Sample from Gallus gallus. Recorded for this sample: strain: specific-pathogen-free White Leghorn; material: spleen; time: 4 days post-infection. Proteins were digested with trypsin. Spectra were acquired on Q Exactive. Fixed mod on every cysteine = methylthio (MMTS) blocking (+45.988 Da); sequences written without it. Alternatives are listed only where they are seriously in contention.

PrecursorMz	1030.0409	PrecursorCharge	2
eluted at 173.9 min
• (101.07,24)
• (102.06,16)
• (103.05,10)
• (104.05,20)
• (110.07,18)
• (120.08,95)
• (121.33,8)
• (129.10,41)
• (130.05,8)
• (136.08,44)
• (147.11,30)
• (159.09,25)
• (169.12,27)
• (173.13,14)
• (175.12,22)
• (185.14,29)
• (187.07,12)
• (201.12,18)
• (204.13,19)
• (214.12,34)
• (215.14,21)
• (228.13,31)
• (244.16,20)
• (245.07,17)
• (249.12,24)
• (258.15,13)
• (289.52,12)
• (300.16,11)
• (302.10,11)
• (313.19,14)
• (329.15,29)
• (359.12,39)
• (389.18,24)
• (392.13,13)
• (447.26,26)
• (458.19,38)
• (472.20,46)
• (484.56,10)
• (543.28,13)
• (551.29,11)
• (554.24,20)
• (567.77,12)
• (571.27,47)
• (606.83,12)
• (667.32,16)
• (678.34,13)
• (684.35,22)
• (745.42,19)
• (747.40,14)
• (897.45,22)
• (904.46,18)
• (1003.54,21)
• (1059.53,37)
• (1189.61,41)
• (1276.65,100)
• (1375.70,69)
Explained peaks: 147.11 (y1), 204.13 (y2), 447.26 (y5), 904.46 (y9), 1003.54 (y10), 1189.61 (y11), 1276.65 (y12), 1375.70 (y13), 214.12 (b2), 329.15 (b3), 458.19 (b4), 571.27 (b5), 684.35 (b6), 129.10 (y1-H2O), 258.15 (y3-NH3), 554.24 (b5-NH3), 667.32 (b6-NH3), 543.28 (a5), 359.12 (NDE internal), 472.20 (NDEI internal), 102.06 (immonium E), 159.09 (immonium W)
First choice: VNDEIIVSWVNETLTAAGK (prob. 99%)
Mods: none
Elemental formula: C91H147N23O31
Share of listed intensity explained: 51%
Cleavages seen: 12 of 18
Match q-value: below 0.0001
Source protein: Lymphocyte cytosolic protein 1 (LCP1, A0A8V0XLM7)
Location: 552-570
Organism: Gallus gallus
Measured neutral mass: 2058.067 Da
Stretches of unproven order: V1-N2, N11-L14, T15-A17